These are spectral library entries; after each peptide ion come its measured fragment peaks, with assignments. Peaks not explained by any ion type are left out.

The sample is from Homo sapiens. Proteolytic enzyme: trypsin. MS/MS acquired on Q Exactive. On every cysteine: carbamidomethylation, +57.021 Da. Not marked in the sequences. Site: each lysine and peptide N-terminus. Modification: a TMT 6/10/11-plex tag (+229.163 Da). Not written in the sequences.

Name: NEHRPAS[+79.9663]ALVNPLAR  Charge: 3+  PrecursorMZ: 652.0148
BEGIN PEAKS
(110.071 0.54) <H immonium>
(112.087 0.19) <R-NH3 immonium>
(158.092 0.20) <y1-NH3>
(175.119 0.80) <y1>
(230.170 1.00) <intact tag>
(344.213 0.26) <b1>
(375.198 0.20) <b4-NH3++>
(439.266 0.23) <y4-NH3>
(445.261 0.21) <a2>
(456.292 0.25) <y4>
(473.255 0.54) <b2>
(502.268 0.14) <b7-H3PO4++>
(537.786 0.13) <b8-H3PO4++>
(570.336 0.16) <y5>
(594.327 0.31) <b9-H3PO4++>
(610.314 0.13) <b3>
(619.352 0.12) <p-H3PO4+++>
(619.688 0.19) <p-H3PO4+++ M+1>
(643.862 0.12) <b10-H3PO4++>
(669.405 0.18) <y6>
(700.882 0.33) <b11-H3PO4++>
(701.383 0.38) <b11-H3PO4++ M+1>
(749.389 0.19) <b4-NH3>
(853.522 0.15) <y8>
(1090.636 0.41) <y11-H3PO4>
END PEAKS
Confidence: 99%

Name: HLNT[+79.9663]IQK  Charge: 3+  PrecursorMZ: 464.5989
BEGIN PEAKS
(110.071 0.07) <H immonium>
(230.170 1.00) <intact tag>
(244.157 0.04) <y2-NH3++>
(297.681 0.09) <b3++>
(339.200 0.18) <b4-H3PO4++>
(339.233 0.20) <a1>
(367.228 0.97) <b1>
(376.275 0.60) <y1>
(452.317 0.05) <a2>
(480.312 0.32) <b2>
(486.324 0.08) <y2-H2O>
(487.306 0.33) <y2-NH3>
(504.333 0.55) <y2>
(594.354 0.30) <b3>
(617.417 0.09) <y3>
(677.391 0.20) <b4-H3PO4>
(700.454 0.05) <y4-H3PO4>
END PEAKS
Confidence: 99%

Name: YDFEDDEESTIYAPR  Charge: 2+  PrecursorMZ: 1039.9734
BEGIN PEAKS
(120.080 0.10) <F immonium>
(136.075 0.24) <Y immonium>
(157.108 0.09) <y1-H2O>
(158.092 0.11) <y1-NH3>
(175.118 0.39) <y1>
(230.169 1.00) <intact tag>
(235.107 0.08) <internal-YA>
(245.076 0.09) <internal-ED>
(255.144 0.43) <y2-NH3>
(272.171 0.24) <y2>
(326.181 0.08) <y3-NH3>
(365.238 0.15) <a1>
(393.232 0.17) <b1>
(506.270 0.11) <y4>
(508.259 0.64) <b2>
(655.326 0.07) <b3>
(784.370 0.11) <b4>
(807.434 0.08) <y7>
(899.401 0.13) <b5>
(936.474 0.13) <y8>
(1014.424 0.19) <b6>
(1065.528 0.11) <y9>
(1143.457 0.12) <b7>
(1180.547 0.10) <y10>
(1181.547 0.12) <y10 M+1>
END PEAKS
Confidence: 99%